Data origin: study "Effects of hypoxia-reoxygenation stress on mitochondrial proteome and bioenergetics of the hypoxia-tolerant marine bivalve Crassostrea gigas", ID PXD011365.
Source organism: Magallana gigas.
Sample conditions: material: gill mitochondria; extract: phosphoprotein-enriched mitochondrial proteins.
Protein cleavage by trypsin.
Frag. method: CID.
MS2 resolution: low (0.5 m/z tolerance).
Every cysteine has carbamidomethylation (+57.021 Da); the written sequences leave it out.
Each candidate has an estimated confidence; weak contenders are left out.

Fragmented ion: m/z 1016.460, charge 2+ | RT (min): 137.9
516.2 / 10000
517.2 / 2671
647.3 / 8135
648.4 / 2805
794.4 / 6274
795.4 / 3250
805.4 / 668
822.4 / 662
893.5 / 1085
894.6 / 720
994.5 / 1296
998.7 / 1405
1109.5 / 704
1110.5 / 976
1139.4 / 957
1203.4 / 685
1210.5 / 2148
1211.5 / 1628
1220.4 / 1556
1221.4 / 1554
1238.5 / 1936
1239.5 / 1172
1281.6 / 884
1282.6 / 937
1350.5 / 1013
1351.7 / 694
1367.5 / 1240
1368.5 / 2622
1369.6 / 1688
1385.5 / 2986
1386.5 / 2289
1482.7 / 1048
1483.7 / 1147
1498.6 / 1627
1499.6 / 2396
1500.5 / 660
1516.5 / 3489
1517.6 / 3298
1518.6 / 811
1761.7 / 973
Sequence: DSEAFNSATDTVFMPFPR
ID confidence: confident, 99%
Explained intensity: 88%; Cleavages seen: 9 of 17; Neutral mass: 2030.905 Da; Residues the ladder does not order: D1-F5, N6-S7, P15-R18
Labelled peaks:
516.2,y4
517.2,y4 isotope
647.3,y5
648.4,y5 isotope
794.4,y6
795.4,y6 isotope
805.4,b8-NH3
822.4,b8
893.5,y7
894.6,y7 isotope
994.5,y8
1109.5,y9
1139.4,b11
1210.5,y10
1211.5,y10 isotope
1220.4,b12-H2O
1238.5,b12
1239.5,b12 isotope
1281.6,y11
1350.5,y12-H2O
1367.5,b13-H2O
1368.5,b13-NH3 or y12
1385.5,b13
1386.5,b13 isotope
1482.7,y13
1483.7,y13 isotope
1498.6,b14-H2O
1499.6,b14-NH3
1500.5,b14-NH3 isotope
1516.5,b14
1517.6,b14 isotope